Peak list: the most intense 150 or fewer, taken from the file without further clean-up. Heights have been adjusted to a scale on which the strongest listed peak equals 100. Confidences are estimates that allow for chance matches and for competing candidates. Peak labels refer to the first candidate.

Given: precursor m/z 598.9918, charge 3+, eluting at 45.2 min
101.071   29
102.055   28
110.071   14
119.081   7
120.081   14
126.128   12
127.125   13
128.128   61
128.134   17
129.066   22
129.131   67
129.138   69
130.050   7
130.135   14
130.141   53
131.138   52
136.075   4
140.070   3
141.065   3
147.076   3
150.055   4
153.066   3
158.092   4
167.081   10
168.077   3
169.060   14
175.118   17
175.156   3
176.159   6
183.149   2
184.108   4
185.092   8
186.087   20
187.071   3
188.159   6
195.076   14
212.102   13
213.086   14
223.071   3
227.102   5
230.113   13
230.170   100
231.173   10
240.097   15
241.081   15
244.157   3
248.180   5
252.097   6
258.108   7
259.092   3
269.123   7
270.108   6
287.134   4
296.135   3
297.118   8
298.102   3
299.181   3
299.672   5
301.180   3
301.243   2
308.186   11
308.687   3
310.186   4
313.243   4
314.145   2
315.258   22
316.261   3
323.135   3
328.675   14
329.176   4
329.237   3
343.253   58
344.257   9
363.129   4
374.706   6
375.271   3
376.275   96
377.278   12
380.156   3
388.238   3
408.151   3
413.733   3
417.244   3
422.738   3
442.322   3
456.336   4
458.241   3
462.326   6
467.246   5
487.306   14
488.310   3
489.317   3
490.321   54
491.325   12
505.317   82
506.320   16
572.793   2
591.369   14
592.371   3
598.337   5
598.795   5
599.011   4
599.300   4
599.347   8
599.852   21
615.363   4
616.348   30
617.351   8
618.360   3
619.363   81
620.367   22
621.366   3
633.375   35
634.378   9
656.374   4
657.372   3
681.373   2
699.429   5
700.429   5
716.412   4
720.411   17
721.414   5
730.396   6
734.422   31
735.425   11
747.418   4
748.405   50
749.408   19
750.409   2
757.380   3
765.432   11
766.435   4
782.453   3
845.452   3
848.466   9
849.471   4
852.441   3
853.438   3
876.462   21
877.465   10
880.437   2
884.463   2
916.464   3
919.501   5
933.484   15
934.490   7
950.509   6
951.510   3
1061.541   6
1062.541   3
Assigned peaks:
- y1 +K[TMT6plex], 376.275
- y2 +E, 505.317
- y3 +Q, 633.375
- y4 +T, 734.422
- y6 +GQ, 919.501
- b1 +[TMT6plex]-I, 343.253
- b2 +F, 490.321
- b3 +E, 619.363
- b4 +E, 748.405
- b5 +Q, 876.462
- b6 +G, 933.484
- b7 +Q, 1061.541
- y2-18, 487.306
- y2-18^2+, 244.157
- y3-18, 615.363
- y3-17, 616.348
- y3-18^2+, 308.186
- y4-18, 716.412
- y5-17, 845.452
- y5-18^2+, 422.738
- b4-18, 730.396
- b6-17, 916.464
- a1, 315.258
- a2, 462.326
- a3, 591.369
- a4, 720.411
- a5, 848.466
- int QG-28, 158.092
- int QG, 186.087
- int QT-18, 212.102
- int QT, 230.113
- int EQ-18, 240.097
- int EE-18, 241.081
- int EQ, 258.108
- int EE, 259.092
- int GQT-18, 269.123
- int GQT, 287.134
- int QGQ, 314.145
- imm. Q, 101.071
- imm. E, 102.055
- imm. F, 120.081
- intact tag, 230.170
- tag reporter, 126.128
- tag reporter, 127.125
- tag reporter, 128.128
- tag reporter, 128.134
- tag reporter, 129.131
- tag reporter, 129.138
- tag reporter, 130.135
- tag reporter, 130.141
- tag reporter, 131.138
- intact tag isotope, 231.173
- y3-18^2+ isotope, 308.687
- a1 isotope, 316.261
- b1 isotope, 344.257
- y1 isotope, 377.278
- y2-18 isotope, 488.310
- b2 isotope, 491.325
- y2 isotope, 506.320
- a3 isotope, 592.371
- y3-17 isotope, 617.351
- y3-17 2nd isotope, 618.360
- b3 isotope, 620.367
- b3 2nd isotope, 621.366
- y3 isotope, 634.378
- a4 isotope, 721.414
- y4 isotope, 735.425
- b4 isotope, 749.408
- b4 2nd isotope, 750.409
- a5 isotope, 849.471
- b5 isotope, 877.465
- b6 isotope, 934.490
- b7 isotope, 1062.541
Rank 1: [TMT6plex]-IFEEQGQTQEK[TMT6plex] - 99%
PTMs: a TMT 6/10/11-plex tag on the N-terminus and a TMT 6/10/11-plex tag on K11 | Precursor mass error: -1.6 ppm | Protein's organism: Mus musculus | Precursor neutral mass: 1793.954 Da | Order taken from the database: none

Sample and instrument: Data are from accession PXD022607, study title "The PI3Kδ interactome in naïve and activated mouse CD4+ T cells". Biological source: Mus musculus. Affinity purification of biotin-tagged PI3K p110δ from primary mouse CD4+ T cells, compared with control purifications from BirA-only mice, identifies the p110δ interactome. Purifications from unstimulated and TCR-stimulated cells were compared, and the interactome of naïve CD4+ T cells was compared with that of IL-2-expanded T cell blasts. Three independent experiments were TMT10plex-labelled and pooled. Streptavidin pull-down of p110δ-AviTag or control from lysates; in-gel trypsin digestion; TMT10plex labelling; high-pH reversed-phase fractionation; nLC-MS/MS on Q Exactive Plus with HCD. The sample: material: CD4+ T cell blasts; extract: streptavidin affinity purification; mixed: p110δ-AviTag vs control pull-down, unstimulated vs TCR-stimulated. Proteins were digested with trypsin. Peptides were fragmented with HCD and the spectra were recorded on Q Exactive Plus.